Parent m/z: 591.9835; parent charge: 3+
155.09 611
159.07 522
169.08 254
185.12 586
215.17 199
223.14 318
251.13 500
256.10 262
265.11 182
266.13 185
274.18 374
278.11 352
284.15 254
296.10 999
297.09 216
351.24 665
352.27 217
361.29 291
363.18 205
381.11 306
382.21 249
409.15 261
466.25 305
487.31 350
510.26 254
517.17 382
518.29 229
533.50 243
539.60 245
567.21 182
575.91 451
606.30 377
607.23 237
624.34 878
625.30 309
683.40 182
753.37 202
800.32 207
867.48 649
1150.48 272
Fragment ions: 155.09: y1 | 351.24: y3 | 487.31: y4 | 624.34: y5 | 753.37: y6 | 867.48: y7 | 683.40: y11(2+) | 539.60: y13(3+) | 296.10: b3 | 409.15: b4 | 510.26: b5 | 256.10: b5(2+) | 361.29: b7(2+) | 1150.48: b10 | 278.11: b3-18 | 575.91: y9(2+) or b10(2+) | 606.30: b6-18 or y5-18 | 352.27: y3 iso1 | 625.30: y5 iso1
Putative peptide: SAHLTNPWNEHK[Label:13C(6)15N(2)]PVK[Label:13C(6)15N(2)] (confidence 99%)
Mods: a heavy SILAC label on K12 and a heavy SILAC label on K15; Theoretical neutral mass: 1772.9293 Da; Error: -0.4 ppm; Intensity explained: 56%; Species: Homo sapiens; Observed mass: 1772.929 Da; Stretches of unproven order: S1-A2, N6-P7, P13-V14

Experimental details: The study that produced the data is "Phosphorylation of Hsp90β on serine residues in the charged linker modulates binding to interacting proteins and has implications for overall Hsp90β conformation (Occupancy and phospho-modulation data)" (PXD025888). The material is from Homo sapiens. What were the spectra measured on? Orbitrap Fusion. Fragment masses are of low resolution, good to about 0.5 m/z.